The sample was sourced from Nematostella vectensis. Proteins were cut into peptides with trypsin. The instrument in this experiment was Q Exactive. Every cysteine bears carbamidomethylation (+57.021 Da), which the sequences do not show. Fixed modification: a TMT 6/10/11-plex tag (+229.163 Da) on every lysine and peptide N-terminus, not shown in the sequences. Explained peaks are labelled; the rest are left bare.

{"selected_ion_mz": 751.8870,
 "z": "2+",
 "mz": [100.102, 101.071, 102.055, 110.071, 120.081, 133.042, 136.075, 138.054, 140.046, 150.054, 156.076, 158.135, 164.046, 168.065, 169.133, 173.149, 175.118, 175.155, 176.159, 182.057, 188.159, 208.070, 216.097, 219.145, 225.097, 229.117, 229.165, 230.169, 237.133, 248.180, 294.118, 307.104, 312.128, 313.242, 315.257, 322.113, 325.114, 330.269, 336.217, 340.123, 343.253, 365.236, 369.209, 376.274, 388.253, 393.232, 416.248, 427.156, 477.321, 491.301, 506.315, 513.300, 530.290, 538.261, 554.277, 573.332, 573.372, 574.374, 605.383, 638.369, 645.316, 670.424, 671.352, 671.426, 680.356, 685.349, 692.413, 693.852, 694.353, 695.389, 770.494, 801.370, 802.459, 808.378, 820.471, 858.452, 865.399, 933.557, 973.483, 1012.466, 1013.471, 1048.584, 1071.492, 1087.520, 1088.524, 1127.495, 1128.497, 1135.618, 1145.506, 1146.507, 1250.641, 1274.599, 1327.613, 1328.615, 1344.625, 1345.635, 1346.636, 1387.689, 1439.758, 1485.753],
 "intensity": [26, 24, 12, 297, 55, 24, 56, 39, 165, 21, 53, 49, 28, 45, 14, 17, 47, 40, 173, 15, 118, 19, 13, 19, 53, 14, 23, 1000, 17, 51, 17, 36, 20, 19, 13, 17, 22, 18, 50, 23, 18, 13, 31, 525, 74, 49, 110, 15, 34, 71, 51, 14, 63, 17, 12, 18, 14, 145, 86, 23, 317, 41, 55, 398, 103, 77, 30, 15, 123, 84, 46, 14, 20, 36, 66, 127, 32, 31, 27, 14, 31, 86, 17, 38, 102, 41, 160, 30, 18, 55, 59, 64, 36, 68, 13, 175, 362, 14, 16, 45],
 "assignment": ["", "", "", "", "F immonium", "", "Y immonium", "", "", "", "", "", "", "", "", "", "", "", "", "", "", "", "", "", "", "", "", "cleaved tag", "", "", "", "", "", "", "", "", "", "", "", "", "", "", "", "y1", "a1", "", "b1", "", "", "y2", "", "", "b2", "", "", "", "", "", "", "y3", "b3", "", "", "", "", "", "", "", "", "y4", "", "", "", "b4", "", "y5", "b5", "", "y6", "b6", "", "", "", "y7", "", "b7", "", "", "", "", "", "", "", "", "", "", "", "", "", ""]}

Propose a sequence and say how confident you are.
* WNDYGFDK (prob. 99%)